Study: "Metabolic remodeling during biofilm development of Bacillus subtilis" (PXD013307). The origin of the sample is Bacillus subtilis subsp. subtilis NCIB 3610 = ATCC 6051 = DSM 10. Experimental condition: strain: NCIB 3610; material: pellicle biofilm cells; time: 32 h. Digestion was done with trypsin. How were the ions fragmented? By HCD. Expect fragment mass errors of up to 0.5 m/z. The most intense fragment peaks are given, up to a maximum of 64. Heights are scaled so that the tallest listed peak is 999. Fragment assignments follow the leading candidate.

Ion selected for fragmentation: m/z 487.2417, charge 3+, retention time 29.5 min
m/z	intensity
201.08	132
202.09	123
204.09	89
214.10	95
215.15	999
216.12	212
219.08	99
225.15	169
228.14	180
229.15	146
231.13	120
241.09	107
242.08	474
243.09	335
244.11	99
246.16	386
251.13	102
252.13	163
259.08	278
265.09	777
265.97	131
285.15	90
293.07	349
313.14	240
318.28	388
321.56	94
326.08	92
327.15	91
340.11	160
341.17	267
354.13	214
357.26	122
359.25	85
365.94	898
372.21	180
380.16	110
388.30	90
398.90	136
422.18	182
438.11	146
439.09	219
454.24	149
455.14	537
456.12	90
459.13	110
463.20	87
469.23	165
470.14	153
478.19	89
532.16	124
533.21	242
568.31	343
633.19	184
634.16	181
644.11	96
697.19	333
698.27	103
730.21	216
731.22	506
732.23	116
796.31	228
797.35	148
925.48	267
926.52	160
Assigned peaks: 204.09: y2, 318.28: y3, 455.14: y4, 568.31: y5, 697.19: y6, 796.31: y7, 398.90: y7++, 925.48: y8, 463.20: y8++, 293.07: b2, 422.18: b3, 265.09: a2, 456.12: y4 iso1, 698.27: y6 iso1, 797.35: y7 iso1, 926.52: y8 iso1
Peptide matches: {"YEEIEVEIHNGK": "99%"}
Modified residues: none
Calculated mass: 1458.6991 Da
Mass error: +2.9 ppm
Bonds covered: 9 of 11
Protein: Protein YloV (yloV, O34751)
Protein positions: 531-542
Species: Bacillus subtilis
Order taken from the database: Y1-E2, G11-K12